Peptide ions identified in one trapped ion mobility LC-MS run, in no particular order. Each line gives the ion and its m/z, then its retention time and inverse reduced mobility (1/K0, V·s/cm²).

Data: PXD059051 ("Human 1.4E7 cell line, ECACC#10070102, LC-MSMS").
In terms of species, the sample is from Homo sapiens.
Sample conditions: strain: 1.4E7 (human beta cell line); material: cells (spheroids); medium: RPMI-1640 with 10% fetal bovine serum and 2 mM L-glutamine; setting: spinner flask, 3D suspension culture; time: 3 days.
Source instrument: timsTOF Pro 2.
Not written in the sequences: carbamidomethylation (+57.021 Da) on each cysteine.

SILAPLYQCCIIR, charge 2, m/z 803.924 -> 1/K0 1.037, RT 36.9 min
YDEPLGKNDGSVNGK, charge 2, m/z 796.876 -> 1/K0 0.999, RT 10.5 min
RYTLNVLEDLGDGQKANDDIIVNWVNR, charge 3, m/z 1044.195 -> 1/K0 1.072, RT 39.9 min
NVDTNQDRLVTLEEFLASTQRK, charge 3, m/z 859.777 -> 1/K0 1.053, RT 39.6 min
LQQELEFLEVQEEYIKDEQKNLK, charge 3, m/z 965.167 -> 1/K0 1.116, RT 37.7 min
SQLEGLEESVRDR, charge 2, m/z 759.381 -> 1/K0 1.036, RT 21.6 min
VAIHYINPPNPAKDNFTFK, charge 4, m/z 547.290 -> 1/K0 0.860, RT 28.8 min
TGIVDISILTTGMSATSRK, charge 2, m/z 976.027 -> 1/K0 1.217, RT 37.5 min
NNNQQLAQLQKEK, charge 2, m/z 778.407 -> 1/K0 1.057, RT 11.6 min
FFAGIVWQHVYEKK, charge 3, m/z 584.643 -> 1/K0 0.840, RT 32.9 min
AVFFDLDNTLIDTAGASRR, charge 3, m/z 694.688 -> 1/K0 0.940, RT 38.7 min
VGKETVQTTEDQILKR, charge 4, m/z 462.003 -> 1/K0 0.780, RT 18.3 min
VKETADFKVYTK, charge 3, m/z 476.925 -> 1/K0 0.772, RT 13.2 min
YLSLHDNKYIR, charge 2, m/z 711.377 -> 1/K0 1.012, RT 17.3 min
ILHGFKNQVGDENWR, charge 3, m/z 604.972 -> 1/K0 0.829, RT 18.4 min
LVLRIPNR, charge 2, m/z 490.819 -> 1/K0 0.814, RT 22.5 min
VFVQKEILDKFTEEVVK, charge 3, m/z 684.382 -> 1/K0 0.894, RT 36.1 min
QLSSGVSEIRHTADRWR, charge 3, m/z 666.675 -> 1/K0 0.907, RT 19.2 min
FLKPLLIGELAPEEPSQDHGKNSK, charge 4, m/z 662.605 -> 1/K0 0.904, RT 31.8 min
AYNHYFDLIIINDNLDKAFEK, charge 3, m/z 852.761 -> 1/K0 1.062, RT 40.9 min
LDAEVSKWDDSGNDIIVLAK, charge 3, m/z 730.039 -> 1/K0 0.971, RT 33.9 min
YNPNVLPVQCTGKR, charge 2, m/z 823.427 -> 1/K0 1.046, RT 18.2 min
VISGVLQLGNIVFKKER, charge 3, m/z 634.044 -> 1/K0 0.886, RT 36.5 min
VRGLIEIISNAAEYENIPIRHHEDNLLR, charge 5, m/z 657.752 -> 1/K0 0.881, RT 37.5 min
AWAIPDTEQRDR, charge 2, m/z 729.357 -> 1/K0 1.002, RT 20.5 min
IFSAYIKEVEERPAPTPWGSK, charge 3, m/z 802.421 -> 1/K0 1.006, RT 32.0 min
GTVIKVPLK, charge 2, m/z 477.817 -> 1/K0 0.867, RT 18.9 min
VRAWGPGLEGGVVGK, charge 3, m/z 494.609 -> 1/K0 0.764, RT 23.1 min
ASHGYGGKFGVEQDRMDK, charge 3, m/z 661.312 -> 1/K0 0.902, RT 10.9 min
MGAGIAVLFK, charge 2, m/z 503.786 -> 1/K0 0.817, RT 35.9 min
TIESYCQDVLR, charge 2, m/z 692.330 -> 1/K0 0.971, RT 23.5 min
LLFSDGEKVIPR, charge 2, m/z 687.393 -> 1/K0 1.019, RT 27.8 min